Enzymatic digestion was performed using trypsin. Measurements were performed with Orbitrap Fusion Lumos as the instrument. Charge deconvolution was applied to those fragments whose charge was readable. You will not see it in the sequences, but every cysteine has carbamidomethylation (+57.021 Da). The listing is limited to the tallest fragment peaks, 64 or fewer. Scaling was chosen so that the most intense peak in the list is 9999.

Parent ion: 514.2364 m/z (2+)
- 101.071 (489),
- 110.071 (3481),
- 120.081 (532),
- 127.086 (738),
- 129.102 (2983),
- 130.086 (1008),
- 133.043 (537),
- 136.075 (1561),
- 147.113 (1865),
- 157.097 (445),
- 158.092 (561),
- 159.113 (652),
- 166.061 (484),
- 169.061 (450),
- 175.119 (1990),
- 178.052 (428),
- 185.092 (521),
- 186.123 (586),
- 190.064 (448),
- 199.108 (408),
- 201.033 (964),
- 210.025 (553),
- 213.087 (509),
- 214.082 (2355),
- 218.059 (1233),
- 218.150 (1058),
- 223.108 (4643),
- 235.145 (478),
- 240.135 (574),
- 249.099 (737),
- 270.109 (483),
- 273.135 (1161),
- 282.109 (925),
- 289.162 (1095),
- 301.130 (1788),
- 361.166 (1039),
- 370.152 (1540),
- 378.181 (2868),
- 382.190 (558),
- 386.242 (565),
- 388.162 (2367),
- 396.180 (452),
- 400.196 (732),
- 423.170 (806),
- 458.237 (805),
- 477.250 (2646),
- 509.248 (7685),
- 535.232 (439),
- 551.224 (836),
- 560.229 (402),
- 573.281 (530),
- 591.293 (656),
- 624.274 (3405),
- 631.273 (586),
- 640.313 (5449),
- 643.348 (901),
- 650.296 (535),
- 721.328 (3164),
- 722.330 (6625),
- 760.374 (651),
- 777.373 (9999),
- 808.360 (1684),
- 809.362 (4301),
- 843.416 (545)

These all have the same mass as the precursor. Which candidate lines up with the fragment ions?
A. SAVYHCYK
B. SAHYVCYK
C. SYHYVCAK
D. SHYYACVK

The answer is C.

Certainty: 99%
Fragment matches:
- 147.113: y1
- 218.150: y2
- 378.181: y3
- 477.250: y4
- 640.313: y5
- 777.373: y6
- 388.162: b3
- 551.224: b4
- 650.296: b5
- 129.102: y1-H2O
- 130.086: y1-NH3
- 370.152: b3-H2O
- 223.108: a2
- 400.196: internal-HYV
- 423.170: internal-YVC
- 560.229: internal-HYVC
- 110.071: immonium H
- 133.043: immonium C(cam)
- 136.075: immonium Y